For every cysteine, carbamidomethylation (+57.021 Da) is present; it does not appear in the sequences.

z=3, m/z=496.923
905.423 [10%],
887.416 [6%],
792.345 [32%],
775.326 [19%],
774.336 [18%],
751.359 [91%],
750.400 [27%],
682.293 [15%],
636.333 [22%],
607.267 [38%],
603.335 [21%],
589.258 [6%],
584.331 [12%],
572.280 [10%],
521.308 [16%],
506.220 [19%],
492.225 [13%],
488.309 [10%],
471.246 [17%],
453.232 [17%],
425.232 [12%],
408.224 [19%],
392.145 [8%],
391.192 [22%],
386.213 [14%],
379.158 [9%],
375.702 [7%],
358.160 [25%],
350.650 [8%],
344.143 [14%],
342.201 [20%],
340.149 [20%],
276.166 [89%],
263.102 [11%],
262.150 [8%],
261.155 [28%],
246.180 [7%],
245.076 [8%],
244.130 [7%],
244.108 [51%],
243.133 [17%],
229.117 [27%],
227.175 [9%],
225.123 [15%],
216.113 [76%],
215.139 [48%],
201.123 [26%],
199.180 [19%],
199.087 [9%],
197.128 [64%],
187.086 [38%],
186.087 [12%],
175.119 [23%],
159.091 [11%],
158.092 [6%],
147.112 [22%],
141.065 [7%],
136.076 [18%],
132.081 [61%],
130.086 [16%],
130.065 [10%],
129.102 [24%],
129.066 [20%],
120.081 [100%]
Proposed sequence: EIDLLLGQTDDTR
Conf.: 0.99
Formula: C62H105N17O25
Calculated mass: 1487.7468 Da
Intensity explained: 32%
Taxon: Homo sapiens
Precursor neutral mass: 1487.747 Da
Fragment matches: y2 = 276.166, a2 = 215.139, y5 = 607.267, y7 = 792.345, b3 = 358.160, y1 = 175.119, y3 = 391.192, int. IDL = 342.201, b3-H2O = 340.149, y7-NH3 = 775.326, y4 = 506.220, y7-H2O = 774.336, b4 = 471.246, b4-H2O = 453.232, b2 = 243.133, b2-H2O = 225.123, b5 = 584.331, y8 = 905.423, y1-NH3 = 158.092, y8-H2O = 887.416, y5-H2O = 589.258

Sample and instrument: This sample is of Homo sapiens origin. Proteolytic enzyme: trypsin. The peptide ions were fragmented by HCD.